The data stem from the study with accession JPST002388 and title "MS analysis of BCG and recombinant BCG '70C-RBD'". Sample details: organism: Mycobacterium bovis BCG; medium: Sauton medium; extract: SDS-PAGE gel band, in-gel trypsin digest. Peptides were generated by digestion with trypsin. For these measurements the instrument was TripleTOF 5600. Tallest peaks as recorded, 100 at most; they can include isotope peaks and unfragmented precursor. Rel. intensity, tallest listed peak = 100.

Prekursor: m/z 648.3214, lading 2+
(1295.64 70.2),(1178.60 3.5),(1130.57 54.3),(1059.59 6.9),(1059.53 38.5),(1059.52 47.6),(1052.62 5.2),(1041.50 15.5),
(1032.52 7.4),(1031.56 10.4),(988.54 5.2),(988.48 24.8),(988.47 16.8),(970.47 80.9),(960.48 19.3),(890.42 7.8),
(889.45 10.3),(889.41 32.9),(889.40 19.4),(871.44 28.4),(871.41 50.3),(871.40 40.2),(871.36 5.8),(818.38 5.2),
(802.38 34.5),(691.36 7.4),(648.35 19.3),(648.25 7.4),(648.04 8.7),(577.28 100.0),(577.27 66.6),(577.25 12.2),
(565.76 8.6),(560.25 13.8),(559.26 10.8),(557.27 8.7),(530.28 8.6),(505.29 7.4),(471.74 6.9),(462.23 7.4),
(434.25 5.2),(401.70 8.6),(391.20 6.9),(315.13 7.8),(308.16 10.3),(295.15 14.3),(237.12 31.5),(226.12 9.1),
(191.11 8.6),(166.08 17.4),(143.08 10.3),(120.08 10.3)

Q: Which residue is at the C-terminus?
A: It is phenylalanine (F).

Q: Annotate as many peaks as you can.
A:
mz,ion
237.12,y2
308.16,y3
577.28,b5
802.38,b7
401.70,b7(2+)
889.41,b8
988.48,b9
1059.52,b10
1130.57,b11
559.26,b5-H2O
560.25,b5-NH3
871.41,b8-H2O
970.47,b9-H2O
1041.50,b10-H2O
557.27,b11-NH3(2+)
1295.64,p
143.08,AA internal
120.08,immonium F

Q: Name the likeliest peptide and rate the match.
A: RFSADPQSVAAF [very strong]